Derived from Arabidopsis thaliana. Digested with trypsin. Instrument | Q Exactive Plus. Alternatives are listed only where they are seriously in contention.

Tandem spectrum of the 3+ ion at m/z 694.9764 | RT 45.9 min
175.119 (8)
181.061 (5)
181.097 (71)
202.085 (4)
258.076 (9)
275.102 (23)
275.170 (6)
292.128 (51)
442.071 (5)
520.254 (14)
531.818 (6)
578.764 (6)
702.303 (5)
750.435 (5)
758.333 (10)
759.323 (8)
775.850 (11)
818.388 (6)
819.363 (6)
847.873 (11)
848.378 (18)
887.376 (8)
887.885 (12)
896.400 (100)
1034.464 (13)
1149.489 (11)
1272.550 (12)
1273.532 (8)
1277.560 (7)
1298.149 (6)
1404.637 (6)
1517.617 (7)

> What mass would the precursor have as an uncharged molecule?
2081.907 Da, calculated as (m/z − 1.00728) × 3.

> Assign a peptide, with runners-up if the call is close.
YQPGSSSVQDNREDMNQK
Certainty: firm

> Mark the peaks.
b2-NH3: 275.102
y2: 275.170
b2: 292.128
y4: 520.254
y13²⁺: 775.850
y14²⁺: 819.363
b15²⁺: 847.873
b15²⁺ 13C: 848.378
y16-NH3²⁺: 887.885
y16²⁺: 896.400
y8: 1034.464
y9: 1149.489
y10: 1277.560

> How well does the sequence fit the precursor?
From the calculated m/z, 694.9764, an error of +0.1 ppm follows.

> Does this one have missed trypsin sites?
1; cleavage was missed after R12.

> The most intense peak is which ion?
m/z 896.400 represents y16²⁺, namely the last 16 residues (PGSSSVQDNREDMNQK), charge 2+.